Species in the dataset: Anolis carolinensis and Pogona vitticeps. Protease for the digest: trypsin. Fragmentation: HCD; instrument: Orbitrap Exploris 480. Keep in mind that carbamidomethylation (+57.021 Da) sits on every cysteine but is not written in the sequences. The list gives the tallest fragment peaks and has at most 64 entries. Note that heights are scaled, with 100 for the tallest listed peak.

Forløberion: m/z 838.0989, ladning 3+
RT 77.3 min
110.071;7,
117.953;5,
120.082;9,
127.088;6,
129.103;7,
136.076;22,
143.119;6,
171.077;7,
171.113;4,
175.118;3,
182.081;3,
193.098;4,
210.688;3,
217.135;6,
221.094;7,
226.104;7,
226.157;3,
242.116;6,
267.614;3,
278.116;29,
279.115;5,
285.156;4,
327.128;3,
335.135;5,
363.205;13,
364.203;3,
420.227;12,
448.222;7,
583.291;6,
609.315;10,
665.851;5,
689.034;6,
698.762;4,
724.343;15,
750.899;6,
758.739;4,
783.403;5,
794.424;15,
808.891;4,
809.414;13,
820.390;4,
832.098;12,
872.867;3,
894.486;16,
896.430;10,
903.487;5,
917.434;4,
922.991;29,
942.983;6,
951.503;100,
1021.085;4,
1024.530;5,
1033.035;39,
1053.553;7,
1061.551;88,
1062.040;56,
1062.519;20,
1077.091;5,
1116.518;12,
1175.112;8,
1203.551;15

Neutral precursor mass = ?
2511.275 Da, i.e. (m/z − 1.00728) × 3.

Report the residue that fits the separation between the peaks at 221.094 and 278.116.
Subtraction gives 57.022, which matches the residue mass of glycine (G) (57.021).

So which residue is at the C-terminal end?
R = arginine.

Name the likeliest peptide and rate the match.
YGGLGYGGLSSGLLGSHSGRSGIFGR [99%]

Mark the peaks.
m/z 110.071: imm. H
m/z 120.082: imm. F
m/z 136.076: imm. Y
m/z 143.119: GL-CO internal
m/z 171.113: GL internal
m/z 175.118: y1
m/z 193.098: a2
m/z 221.094: b2
m/z 278.116: b3
m/z 285.156: GGLG internal
m/z 335.135: GYGG internal
m/z 448.222: b5
m/z 609.315: y12(2+)
m/z 665.851: y13(2+)
m/z 750.899: y15(2+)
m/z 794.424: y16(2+)
m/z 820.390: b9-H2O
m/z 832.098: parent-H2O(3+)
m/z 894.486: y18(2+)
m/z 922.991: y19(2+)
m/z 942.983: y20-NH3(2+)
m/z 951.503: y20(2+)
m/z 1024.530: y21-NH3(2+)
m/z 1033.035: y21(2+)
m/z 1061.551: y22(2+)
m/z 1175.112: y25(2+)
Probably co-isolated: NDPFSGYSGAFNCLK (2+, m/z 838.88): y3 420.227, y8 896.430, y10 1116.518, y11 1203.551